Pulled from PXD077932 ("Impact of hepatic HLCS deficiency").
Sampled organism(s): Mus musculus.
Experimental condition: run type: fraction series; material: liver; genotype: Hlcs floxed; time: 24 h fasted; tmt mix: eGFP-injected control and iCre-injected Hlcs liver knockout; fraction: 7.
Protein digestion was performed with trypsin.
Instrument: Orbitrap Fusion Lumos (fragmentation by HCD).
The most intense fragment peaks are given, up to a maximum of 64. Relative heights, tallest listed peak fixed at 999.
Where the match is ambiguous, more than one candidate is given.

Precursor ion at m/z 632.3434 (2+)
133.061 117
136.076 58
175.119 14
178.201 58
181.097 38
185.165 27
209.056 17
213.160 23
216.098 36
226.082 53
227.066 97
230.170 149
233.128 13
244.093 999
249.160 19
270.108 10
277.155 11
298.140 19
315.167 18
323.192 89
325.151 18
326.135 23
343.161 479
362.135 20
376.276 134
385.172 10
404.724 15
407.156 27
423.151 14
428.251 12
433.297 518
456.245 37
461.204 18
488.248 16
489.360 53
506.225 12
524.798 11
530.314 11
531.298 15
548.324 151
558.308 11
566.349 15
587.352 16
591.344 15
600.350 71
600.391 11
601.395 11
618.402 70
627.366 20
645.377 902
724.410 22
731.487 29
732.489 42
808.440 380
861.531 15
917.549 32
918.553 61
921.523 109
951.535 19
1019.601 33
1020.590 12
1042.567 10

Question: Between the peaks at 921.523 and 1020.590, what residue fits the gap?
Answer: That is a gap of 99.067, so it matches valine (V) (residue mass 99.068).

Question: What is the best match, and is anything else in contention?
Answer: DQVIYPDGK[TMT6plex]
Confidence: confident

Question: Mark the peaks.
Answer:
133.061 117 unassigned
136.076 58 imm Y
175.119 14 unassigned
178.201 58 unassigned
181.097 38 unassigned
185.165 27 internal VI-CO
209.056 17 unassigned
213.160 23 internal VI
216.098 36 a2
226.082 53 b2-H2O
227.066 97 b2-NH3
230.170 149 tag ion
233.128 13 unassigned
244.093 999 b2
249.160 19 internal IY-CO
270.108 10 internal PDG
277.155 11 internal IY
298.140 19 unassigned
315.167 18 a3
323.192 89 y4++
325.151 18 b3-H2O
326.135 23 b3-NH3
343.161 479 b3
362.135 20 unassigned
376.276 134 y1
385.172 10 unassigned
404.724 15 y5++
407.156 27 unassigned
423.151 14 unassigned
428.251 12 a4
433.297 518 y2
456.245 37 b4
461.204 18 unassigned
488.248 16 unassigned
489.360 53 unassigned
506.225 12 unassigned
524.798 11 unassigned
530.314 11 y3-H2O
531.298 15 y3-NH3
548.324 151 y3
558.308 11 unassigned
566.349 15 unassigned
587.352 16 unassigned
591.344 15 unassigned
600.350 71 unassigned
600.391 11 unassigned
601.395 11 unassigned
618.402 70 unassigned
627.366 20 y4-H2O
645.377 902 y4
724.410 22 unassigned
731.487 29 unassigned
732.489 42 unassigned
808.440 380 y5
861.531 15 unassigned
917.549 32 unassigned
918.553 61 unassigned
921.523 109 y6
951.535 19 unassigned
1019.601 33 unassigned
1020.590 12 y7
1042.567 10 unassigned

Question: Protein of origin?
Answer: ATP-binding cassette sub-family D member 3 (Abcd3, P55096), residues 521 to 529.

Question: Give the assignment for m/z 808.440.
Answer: You are looking at y5 at m/z 808.440, which corresponds to the last 5 residues (YPDGK), charge 1+.